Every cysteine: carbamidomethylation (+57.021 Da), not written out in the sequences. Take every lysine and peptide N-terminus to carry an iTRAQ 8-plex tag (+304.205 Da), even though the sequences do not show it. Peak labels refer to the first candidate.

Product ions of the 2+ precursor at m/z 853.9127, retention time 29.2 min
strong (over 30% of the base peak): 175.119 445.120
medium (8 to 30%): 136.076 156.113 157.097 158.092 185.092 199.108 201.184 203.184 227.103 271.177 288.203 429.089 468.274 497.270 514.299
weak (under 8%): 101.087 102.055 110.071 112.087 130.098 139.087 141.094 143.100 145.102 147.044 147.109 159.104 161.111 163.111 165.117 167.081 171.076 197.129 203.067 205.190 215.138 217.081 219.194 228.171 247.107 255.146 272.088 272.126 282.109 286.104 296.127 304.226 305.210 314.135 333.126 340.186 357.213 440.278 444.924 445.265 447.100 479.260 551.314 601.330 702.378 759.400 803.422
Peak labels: imm E = 102.055 | imm R-NH3 = 112.087 | imm Y = 136.076 | y1-NH3 = 158.092 | y1 = 175.119 | y2-NH3 = 271.177 | y2 = 288.203 | internal SPE-H2O = 296.127 | intact tag = 305.210 | internal SPE = 314.135 | internal PEL = 340.186 | a1 = 440.278 | b1 = 468.274 | y4-NH3 = 497.270 | y4 = 514.299 | b2-CH4SO = 551.314 | y5 = 601.330 | y6 = 702.378 | y7 = 803.422
Assignment: YM(ox)SSDTTSPELR
How sure: near certain
Mods: oxidation on M2 | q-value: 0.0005 | Stretches of unproven order: M2-D5, P9-E10

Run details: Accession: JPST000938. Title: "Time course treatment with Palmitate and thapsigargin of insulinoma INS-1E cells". The sample was prepared from Rattus rattus. Sample conditions: material: INS-1E insulinoma cells; strain: INS-1E. Cleavage enzyme: trypsin. Run on LTQ Orbitrap Velos, fragmented with HCD.